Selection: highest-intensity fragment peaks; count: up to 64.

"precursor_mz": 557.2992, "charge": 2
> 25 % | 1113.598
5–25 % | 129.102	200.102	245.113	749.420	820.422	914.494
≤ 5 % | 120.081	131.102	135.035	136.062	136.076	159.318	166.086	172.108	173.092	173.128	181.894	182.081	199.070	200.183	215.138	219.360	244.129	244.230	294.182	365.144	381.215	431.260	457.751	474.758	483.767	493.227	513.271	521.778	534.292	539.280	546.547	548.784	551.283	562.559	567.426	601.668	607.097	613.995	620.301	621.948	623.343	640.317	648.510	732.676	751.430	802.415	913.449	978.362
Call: AQYKEISKF [secure]
Elemental formula: C52H80N12O15
Matched intensity: 26%
Backbone bonds with an ion: 8 of 8
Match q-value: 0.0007
Source protein: Probable helicase with zinc finger domain (HELZ, P42694)
Precursor neutral mass: 1112.584 Da
Order not fixed by the main ion series: none
Interpreted peaks:
imm(F)	120.08
imm(Y)	136.08
y1	166.09
a2	172.11
b2	200.10
y2	294.18
y3	381.22
y7++	457.75
b8++	474.76
y8-NH3++	513.27
y8++	521.78
internal YKEI	534.29
precursor-NH3++	548.78
b5	620.30
y5	623.34
y6	751.43
b7-H2O	802.42
b7	820.42
y7	914.49

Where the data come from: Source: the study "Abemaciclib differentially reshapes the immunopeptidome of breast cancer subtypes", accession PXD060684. The biological material was derived from Homo sapiens. Experimental condition: strain: CAMA-1; material: cell line; health: breast adenocarcinoma (HR+); treatment: vehicle (DMSO). The peptides were not produced by a protease digestion step. MS used: LTQ FT.